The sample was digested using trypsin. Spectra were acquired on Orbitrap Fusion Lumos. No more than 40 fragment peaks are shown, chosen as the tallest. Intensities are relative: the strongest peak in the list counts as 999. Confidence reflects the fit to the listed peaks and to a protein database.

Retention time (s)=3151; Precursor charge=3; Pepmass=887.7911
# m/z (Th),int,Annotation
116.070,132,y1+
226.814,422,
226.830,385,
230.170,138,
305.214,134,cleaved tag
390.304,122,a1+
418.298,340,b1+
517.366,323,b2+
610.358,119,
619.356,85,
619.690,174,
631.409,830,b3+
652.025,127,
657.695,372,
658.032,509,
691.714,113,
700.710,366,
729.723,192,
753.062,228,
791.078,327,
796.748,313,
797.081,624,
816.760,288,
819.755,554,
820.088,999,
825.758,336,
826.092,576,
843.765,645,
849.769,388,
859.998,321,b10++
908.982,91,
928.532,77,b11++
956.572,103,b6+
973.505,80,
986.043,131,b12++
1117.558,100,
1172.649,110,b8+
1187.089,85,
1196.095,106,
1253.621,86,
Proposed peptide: (tmtpro)-IVNPEVTDK(tmtpro)NHDESSNSAP (confident)
Mods: a TMTpro tag on the N-terminus and a TMTpro tag on K9 | Theoretical neutral mass: 2660.3539 Da | Cleavages seen: 9 of 18 | Measured neutral mass: 2660.351 Da | Order not shown by the fragments: P4-V6, T7-D8, K9-N10, E13-A18